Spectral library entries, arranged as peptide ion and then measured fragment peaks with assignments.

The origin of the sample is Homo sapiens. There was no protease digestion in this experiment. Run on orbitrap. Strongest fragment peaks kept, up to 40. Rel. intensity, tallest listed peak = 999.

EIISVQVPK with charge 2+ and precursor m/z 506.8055
72.082[131] <immonium V>
86.097[999] <immonium L/I>
120.081[95]
129.066[44]
129.102[59] <y(1)-H2O>
159.092[47]
159.114[45] <int(SV-CO)>
160.043[157]
173.129[55] <int(IS-CO)>
175.119[50]
187.072[55]
187.108[63] <int(SV)>
197.129[171] <int(VP)>
201.123[152] <int(IS)>
215.140[565] <a(2)>
219.135[71]
225.123[59] <b(2)-H2O>
226.156[45] <y(2)-H2O>
228.135[67] <int(VQ)>
229.118[130]
243.135[154] <b(2)>
244.166[420] <y(2)>
311.688[56]
315.167[209] <int(SVQ)>
343.235[68] <y(3)>
343.687[228]
407.231[62]
414.236[94] <int(SVQV)>
428.252[60] <int(ISVQ)>
471.293[102] <y(4)>
492.285[45]
527.322[51]
570.362[114] <y(5)>
622.368[126]
657.394[550] <y(6)>
682.314[64]
686.365[121]
770.478[300] <y(7)>
1166.485[164]
1341.544[122]
Reliability: very strong, 99%

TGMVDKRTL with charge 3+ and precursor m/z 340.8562
72.081[577] <immonium V>
74.061[905] <a(1)>
84.045[539]
84.081[341] <immonium K-NH3>
86.097[458] <immonium L/I>
91.058[85]
104.053[227] <immonium M>
113.072[474]
118.087[40]
120.081[92]
127.087[164]
129.103[386]
131.082[92] <a(2)>
132.102[40] <y(1)>
136.076[306]
141.066[70] <b(2)-H2O>
143.107[526]
159.077[120] <b(2)>
161.075[343] <int(GM-CO)>
175.090[40]
189.069[313] <int(GM)>
203.122[142]
217.498[52]
226.119[37]
250.662[70] <y(4)-NH3++>
259.177[35] <y(4)++>
285.279[42]
309.182[40]
316.690[103] <y(5)++>
342.998[82]
359.029[699]
389.252[95] <y(3)>
403.711[167]
517.347[612] <y(4)>
614.363[35] <y(5)-H2O>
618.357[43]
632.374[751] <y(5)>
731.442[949] <y(6)>
862.484[360] <y(7)>
919.505[999] <y(8)>
Reliability: very strong, 99%

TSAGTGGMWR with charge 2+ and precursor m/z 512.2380
72.079[160]
74.061[293] <a(1)>
84.045[141]
86.097[195]
116.071[103]
120.081[138]
129.102[197]
136.076[105]
143.082[111]
157.097[84]
159.077[105] <int(SA)>
161.092[438] <a(2)>
171.077[384] <b(2)-H2O>
175.119[163] <y(1)>
183.113[104]
189.087[306] <b(2)>
201.124[85]
221.095[115]
242.113[210] <b(3)-H2O>
245.113[173]
249.090[148]
261.156[347]
360.225[112]
549.263[157] <y(4)>
560.341[167]
562.257[150]
606.281[627] <y(5)>
675.366[505]
689.321[103] <y(6)-H2O>
707.327[301] <y(6)>
746.340[402] <y(7)-H2O>
760.436[101]
764.351[949] <y(7)>
774.438[258]
817.379[329] <y(8)-H2O>
835.388[999] <y(8)>
885.476[136]
904.404[110] <y(9)-H2O>
922.417[138] <y(9)>
1004.510[124]
Reliability: very strong, 99%

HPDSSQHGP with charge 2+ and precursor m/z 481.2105
67.733[25]
70.066[105] <immonium P>
84.082[49]
101.594[17]
102.055[25]
104.072[16]
110.072[999] <immonium H>
116.071[59] <y(1)>
122.081[21]
129.103[83]
130.050[19]
138.067[24]
173.093[195] <y(2)>
216.751[129]
225.728[20]
234.135[34]
235.120[144] <b(2)>
310.151[104] <y(3)>
332.135[32] <b(3)-H2O>
333.054[20]
344.663[20]
355.148[24] <y(7)-H2O++>
372.173[20]
381.166[25]
385.846[27]
412.682[77] <y(8)++>
415.173[21] <b(8)-NH3++>
423.676[99] <b(8)++>
472.204[119] <precursor-H2O++>
612.269[45] <y(6)>
624.272[26] <a(6)>
634.256[87] <b(6)-H2O>
635.242[28] <b(6)-NH3>
652.269[191] <b(6)>
688.809[29]
709.288[45] <y(7)-H2O>
727.307[28] <y(7)>
789.327[179] <b(7)>
824.351[155] <y(8)>
828.335[58] <b(8)-H2O>
Reliability: very strong, 99%

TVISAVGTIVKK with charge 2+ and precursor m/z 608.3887
84.082[27] <immonium K-NH3>
86.097[249] <immonium L/I>
101.072[29]
133.086[20]
147.113[39] <y(1)>
173.129[748] <a(2)>
183.113[25] <b(2)-H2O>
187.108[65]
201.123[700] <b(2)>
217.144[25]
228.171[25] <int(VK)>
254.151[61] <int(ISA-H2O)>
257.195[80] <y(2)-H2O>
272.161[47] <int(ISA)>
275.207[57] <y(2)>
314.208[61] <b(3)>
341.183[45]
343.234[26]
371.230[58] <int(VISA)>
374.276[45] <y(3)>
383.232[20] <b(4)-H2O>
401.242[23] <b(4)>
454.268[52] <b(5)-H2O>
472.276[19] <b(5)>
487.361[25] <y(4)>
499.325[28] <y(10)-H2O++>
511.288[52]
529.297[28]
610.358[29] <b(7)-H2O>
624.374[21]
628.365[27] <b(7)>
645.429[260] <y(6)>
723.439[19]
744.498[242] <y(7)>
815.534[280] <y(8)>
884.553[28] <y(9)-H2O>
902.568[870] <y(9)>
997.647[28] <y(10)-H2O>
1015.650[999] <y(10)>
1215.759[142] <precursor>
Reliability: very strong, 99%

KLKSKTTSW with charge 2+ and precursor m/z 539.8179
84.082[405] <immonium K-NH3>
86.098[32] <immonium L/I>
101.108[42] <a(1)>
110.072[18]
129.103[597]
159.092[69] <immonium W>
188.071[125]
197.165[58]
205.098[133] <y(1)>
216.135[18]
224.177[14] <b(2)-H2O>
242.187[63] <b(2)>
292.130[102] <y(2)>
301.060[42]
419.228[27] <y(7)++>
428.767[25] <b(8)-H2O++>
429.260[51] <b(8)-NH3++>
483.218[55]
507.291[18]
521.791[12]
530.811[66] <precursor-H2O++>
531.314[85] <precursor-H2O++ isotope>
531.805[17]
546.325[13]
585.408[19] <b(5)>
615.337[13]
622.317[15] <y(5)>
633.355[19]
709.349[127] <y(6)>
728.425[14]
746.445[35]
769.487[12] <b(7)-H2O>
787.505[30] <b(7)>
819.436[21] <y(7)-H2O>
837.448[350] <y(7)>
874.534[168] <b(8)>
892.547[81]
932.532[13]
950.531[201] <y(8)>
1078.641[999]
Reliability: very strong, 99%